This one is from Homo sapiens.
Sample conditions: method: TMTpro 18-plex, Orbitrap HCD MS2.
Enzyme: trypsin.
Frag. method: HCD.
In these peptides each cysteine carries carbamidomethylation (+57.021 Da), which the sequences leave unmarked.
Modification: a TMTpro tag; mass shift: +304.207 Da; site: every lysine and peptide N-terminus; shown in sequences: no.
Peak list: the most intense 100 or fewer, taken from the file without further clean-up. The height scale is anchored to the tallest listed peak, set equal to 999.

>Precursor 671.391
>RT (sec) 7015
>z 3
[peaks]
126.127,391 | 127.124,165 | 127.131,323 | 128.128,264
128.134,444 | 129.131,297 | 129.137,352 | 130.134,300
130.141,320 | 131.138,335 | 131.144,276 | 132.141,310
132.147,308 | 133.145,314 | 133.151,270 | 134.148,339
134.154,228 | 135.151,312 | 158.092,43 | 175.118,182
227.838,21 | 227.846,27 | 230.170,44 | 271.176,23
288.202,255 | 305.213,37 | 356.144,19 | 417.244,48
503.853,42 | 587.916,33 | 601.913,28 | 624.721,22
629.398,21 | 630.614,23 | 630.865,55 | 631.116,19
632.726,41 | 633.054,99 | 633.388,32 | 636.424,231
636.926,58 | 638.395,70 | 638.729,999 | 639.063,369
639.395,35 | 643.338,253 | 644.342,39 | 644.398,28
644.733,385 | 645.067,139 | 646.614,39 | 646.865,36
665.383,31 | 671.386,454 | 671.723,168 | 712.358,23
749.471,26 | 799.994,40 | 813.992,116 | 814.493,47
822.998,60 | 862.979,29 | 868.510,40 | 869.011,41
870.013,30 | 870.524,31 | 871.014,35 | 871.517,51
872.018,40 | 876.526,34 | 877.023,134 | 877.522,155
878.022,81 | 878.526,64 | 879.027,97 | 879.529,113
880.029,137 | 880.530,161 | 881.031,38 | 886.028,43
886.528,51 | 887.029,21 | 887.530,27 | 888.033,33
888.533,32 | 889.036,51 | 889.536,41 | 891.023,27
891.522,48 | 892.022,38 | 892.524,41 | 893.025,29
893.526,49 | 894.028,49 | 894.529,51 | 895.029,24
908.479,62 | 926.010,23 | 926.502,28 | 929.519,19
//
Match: KLRPVS[+79.9663]PEEIR
Match confidence: 0.99
Calculated monoisotopic mass: 2011.1477 Da
Share of listed intensity explained: 74%
Bond coverage: 6 of 10
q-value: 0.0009
Organism: Homo sapiens
Order taken from the database: K1-R3, P4-V5, P7-E8
What each peak is: 126.13 = reporter, 127.12 = reporter, 127.13 = reporter, 128.13 = reporter, 128.13 = reporter, 129.13 = reporter, 129.14 = reporter, 130.13 = reporter, 130.14 = reporter, 131.14 = reporter, 131.14 = reporter, 132.14 = reporter, 132.15 = reporter, 133.15 = reporter, 133.15 = reporter, 134.15 = reporter, 134.15 = reporter, 135.15 = reporter, 158.09 = y1-NH3, 175.12 = y1, 271.18 = y2-NH3, 288.20 = y2, 305.21 = whole tag, 356.14 = internal-PEE, 417.24 = y3, 503.85 = b3++, 601.91 = b5++, 636.42 = b6-H3PO4++, 636.93 = b6-H3PO4++ isotope, 638.73 = parent-H3PO4+++, 639.06 = parent-H3PO4+++ isotope, 639.40 = parent-H3PO4+++ 2nd isotope, 643.34 = y5, 644.34 = y5 isotope, 665.38 = parent-H2O+++, 671.39 = parent+++, 671.72 = parent+++ isotope, 712.36 = y6-H3PO4, 749.47 = b8-H3PO4++, 813.99 = b9-H3PO4++, 814.49 = b9-H3PO4++ isotope, 862.98 = b9++, 908.48 = y8-H3PO4